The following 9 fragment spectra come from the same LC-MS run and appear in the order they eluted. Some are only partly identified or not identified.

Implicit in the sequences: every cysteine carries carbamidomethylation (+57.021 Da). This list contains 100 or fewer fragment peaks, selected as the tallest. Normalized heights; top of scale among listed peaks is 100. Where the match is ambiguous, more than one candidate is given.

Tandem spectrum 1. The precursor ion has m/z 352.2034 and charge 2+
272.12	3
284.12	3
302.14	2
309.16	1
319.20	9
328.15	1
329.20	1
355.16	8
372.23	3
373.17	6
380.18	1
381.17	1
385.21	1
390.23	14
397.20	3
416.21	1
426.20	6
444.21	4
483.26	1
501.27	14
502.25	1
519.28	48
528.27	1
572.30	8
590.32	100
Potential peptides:
1. LAEATAK (90%)
Peak assignments: 590.32 is y6, 519.28 is y5, 390.23 is y4, 501.27 is y5-H2O, 319.20 is y3, 572.30 is y6-H2O, 373.17 is AEAT internal, 272.12 is AEA internal, 284.12 is EAT-H2O internal, 372.23 is y4-H2O, 302.14 is EAT internal, 502.25 is y5-NH3, 385.21 is b4

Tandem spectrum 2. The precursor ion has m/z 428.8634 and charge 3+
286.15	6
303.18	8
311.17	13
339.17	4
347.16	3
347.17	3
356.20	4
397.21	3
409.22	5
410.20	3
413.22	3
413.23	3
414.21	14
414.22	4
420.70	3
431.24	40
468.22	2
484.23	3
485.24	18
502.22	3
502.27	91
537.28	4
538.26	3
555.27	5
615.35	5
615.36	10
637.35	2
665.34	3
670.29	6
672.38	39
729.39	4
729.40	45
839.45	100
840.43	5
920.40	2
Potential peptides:
1. HVGASYDAHGDR (75%)
Peak assignments: 670.29 is y6, 555.27 is y5, 347.16 is y3, 484.23 is y4, 920.40 is y8
Probably co-isolated: QGGLAQQR (2+, m/z 429.23): 303.18 is y2, 356.20 is b4, 431.24 is y3, 502.27 is y4, 615.36 is y5, 672.38 is y6, 729.40 is y7

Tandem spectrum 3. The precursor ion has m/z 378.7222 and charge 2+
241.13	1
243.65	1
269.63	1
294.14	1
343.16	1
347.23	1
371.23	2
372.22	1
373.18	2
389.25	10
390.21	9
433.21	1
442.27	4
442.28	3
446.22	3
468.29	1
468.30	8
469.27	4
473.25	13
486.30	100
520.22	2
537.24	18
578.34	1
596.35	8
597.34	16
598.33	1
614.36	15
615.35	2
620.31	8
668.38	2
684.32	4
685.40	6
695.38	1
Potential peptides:
1. AAQPTIR (90%)
Peak assignments: 486.30 is y4, 597.34 is y5-NH3, 614.36 is y5, 389.25 is y3, 596.35 is y5-H2O, 468.30 is y4-H2O, 685.40 is y6, 469.27 is y4-NH3, 668.38 is y6-NH3, 372.22 is y3-NH3, 243.65 is y4²⁺

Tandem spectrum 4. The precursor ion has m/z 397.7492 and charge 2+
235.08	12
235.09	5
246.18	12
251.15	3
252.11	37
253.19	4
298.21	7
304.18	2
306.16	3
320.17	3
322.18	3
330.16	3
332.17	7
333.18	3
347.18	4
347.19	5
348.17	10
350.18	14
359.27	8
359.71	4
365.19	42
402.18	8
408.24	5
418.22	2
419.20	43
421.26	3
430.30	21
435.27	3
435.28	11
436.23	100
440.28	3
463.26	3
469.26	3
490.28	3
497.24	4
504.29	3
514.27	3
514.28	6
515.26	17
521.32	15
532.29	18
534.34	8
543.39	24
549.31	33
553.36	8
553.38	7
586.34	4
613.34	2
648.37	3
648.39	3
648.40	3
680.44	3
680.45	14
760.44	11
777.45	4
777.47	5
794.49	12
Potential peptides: unknown

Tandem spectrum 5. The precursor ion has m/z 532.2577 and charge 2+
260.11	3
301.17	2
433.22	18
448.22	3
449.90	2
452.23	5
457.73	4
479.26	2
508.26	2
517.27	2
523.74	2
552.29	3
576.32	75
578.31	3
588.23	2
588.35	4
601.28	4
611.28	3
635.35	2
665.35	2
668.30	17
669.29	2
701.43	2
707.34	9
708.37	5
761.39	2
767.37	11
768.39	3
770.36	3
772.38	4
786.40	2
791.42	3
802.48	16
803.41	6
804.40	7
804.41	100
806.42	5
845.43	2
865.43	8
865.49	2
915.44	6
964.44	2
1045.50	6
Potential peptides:
1. MQPMPGFAGK (85%)
Peak assignments: 804.41 is y8, 576.32 is y6, 915.44 is y9-NH3, 601.28 is PMPGFA internal, 260.11 is b2, 479.26 is y5

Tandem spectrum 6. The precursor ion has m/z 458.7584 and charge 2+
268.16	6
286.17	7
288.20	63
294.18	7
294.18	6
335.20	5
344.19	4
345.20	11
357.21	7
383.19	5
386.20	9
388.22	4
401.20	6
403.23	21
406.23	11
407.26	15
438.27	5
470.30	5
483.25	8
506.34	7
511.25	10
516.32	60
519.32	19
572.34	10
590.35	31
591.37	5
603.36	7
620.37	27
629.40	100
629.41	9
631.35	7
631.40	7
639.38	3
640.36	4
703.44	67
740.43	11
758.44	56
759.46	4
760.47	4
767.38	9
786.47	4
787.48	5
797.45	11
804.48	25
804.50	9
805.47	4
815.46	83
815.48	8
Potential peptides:
1. TGELLDLR (98%)
Peak assignments: 629.40 is y5, 815.46 is y7, 288.20 is y2, 516.32 is y4, 758.44 is y6, 403.23 is y3, 740.43 is y6-H2O, 797.45 is y7-H2O, 386.20 is y3-NH3, 401.20 is b4, 383.19 is b4-H2O
Probably co-isolated: ITLALATSK (2+, m/z 459.29): 406.23 is y4, 519.32 is y5, 590.35 is y6, 703.44 is y7, 804.48 is y8

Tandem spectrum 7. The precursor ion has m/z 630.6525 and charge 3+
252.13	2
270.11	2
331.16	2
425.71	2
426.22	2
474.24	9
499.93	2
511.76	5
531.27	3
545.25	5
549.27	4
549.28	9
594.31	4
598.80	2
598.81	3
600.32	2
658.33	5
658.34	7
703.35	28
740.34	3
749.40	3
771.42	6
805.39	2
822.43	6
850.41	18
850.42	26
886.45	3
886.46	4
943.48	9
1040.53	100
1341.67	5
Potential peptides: unassigned

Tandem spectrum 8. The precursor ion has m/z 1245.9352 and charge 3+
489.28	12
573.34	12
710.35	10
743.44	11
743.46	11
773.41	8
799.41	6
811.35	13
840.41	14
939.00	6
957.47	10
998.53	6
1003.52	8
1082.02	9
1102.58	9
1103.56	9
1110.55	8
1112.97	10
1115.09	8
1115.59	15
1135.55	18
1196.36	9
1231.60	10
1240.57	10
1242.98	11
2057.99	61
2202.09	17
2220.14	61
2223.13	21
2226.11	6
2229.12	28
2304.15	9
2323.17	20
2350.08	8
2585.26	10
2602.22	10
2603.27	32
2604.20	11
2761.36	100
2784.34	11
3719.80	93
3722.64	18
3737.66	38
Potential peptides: none found

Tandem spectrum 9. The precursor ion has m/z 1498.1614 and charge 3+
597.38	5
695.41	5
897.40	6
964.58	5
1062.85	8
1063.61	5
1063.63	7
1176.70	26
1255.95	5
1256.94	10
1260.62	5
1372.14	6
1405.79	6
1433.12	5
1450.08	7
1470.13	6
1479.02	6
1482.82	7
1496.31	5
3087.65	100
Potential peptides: unassigned

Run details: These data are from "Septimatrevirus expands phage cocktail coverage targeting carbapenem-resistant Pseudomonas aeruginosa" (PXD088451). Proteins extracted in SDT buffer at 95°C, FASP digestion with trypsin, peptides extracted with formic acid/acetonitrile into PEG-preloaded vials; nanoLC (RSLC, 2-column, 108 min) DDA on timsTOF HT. Proteins were digested with trypsin. Instrument used: timsTOF HT.